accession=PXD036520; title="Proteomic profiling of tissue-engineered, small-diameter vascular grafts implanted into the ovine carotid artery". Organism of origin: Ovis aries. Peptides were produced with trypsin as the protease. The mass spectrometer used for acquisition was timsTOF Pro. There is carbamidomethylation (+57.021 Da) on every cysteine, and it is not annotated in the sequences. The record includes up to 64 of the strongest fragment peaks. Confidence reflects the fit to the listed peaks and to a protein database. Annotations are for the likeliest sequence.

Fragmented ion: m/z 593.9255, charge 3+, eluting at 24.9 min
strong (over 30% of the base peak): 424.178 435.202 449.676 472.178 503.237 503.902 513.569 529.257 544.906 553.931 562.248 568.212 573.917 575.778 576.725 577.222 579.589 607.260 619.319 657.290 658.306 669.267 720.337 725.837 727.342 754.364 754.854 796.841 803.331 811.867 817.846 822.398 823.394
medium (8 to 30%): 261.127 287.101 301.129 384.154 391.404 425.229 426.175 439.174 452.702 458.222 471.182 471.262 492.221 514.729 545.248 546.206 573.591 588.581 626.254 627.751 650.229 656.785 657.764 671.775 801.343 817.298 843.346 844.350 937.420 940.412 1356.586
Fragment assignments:
425.23	y3
822.40	y6
937.42	y7
575.78	y9^2
725.84	y11^2
754.36	y12^2
503.24	y12^3
811.87	y13^2
843.35	b7
261.13	y2-17
471.18	b8-17^2
576.73	b10-17^2
669.27	b11-18^2
577.22	b10-17^2 M+1
823.39	y6 M+1
844.35	b7 M+1
Peptide call: (carb)-NDGHYRGDPNWFMK
Reliability: 0.80
Also possible: something unlisted (0.20)
Measured neutral mass: 1778.755 Da